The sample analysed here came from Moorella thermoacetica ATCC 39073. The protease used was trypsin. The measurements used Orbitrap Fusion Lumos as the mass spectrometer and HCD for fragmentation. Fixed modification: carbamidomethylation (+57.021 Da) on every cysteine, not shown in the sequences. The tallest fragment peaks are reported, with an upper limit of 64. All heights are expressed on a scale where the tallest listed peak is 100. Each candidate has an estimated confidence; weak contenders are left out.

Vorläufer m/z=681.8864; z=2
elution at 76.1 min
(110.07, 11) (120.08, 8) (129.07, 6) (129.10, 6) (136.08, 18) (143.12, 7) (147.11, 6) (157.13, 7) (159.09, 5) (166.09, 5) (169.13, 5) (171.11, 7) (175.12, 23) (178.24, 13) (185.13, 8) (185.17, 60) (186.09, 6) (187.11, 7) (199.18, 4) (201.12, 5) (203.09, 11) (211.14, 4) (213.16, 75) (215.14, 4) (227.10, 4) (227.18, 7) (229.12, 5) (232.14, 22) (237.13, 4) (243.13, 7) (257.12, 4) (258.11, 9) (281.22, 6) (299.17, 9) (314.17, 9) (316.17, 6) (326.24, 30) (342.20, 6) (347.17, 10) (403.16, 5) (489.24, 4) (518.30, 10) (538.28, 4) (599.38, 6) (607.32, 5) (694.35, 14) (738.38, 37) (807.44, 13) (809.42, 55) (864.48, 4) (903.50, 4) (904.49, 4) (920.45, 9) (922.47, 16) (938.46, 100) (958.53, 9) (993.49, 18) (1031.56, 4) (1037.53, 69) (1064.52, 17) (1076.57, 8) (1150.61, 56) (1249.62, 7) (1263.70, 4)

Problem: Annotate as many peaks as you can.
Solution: 175.12 y1, 518.30 y4, 738.38 y6, 809.42 y7, 938.46 y8, 1037.53 y9, 1150.61 y10, 1263.70 y11, 213.16 b2, 326.24 b3, 920.45 y8-H2O, 185.17 a2, 129.07 internal AG, 199.18 internal LL-CO, 201.12 internal VE-CO, 215.14 internal TL, 227.18 internal LL, 229.12 internal VE, 243.13 internal LE, 258.11 internal EAG, 342.20 internal LVE, 136.08 imm(Y)

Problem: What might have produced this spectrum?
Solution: VLLVEAGYTLER
Conf.: 99%

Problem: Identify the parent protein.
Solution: Phosphoribosylformylglycinamidine cyclo-ligase (purM, Q2RGU7), residues 201 to 212; number of other genes with the same peptide: 1.

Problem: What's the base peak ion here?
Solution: The peak at m/z 938.46 is y8: the last 8 residues (EAGYTLER), charge 1+.

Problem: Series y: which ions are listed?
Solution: y1, y4, y6, y7, y8, y9, y10 and y11.

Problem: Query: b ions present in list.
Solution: b2 and b3.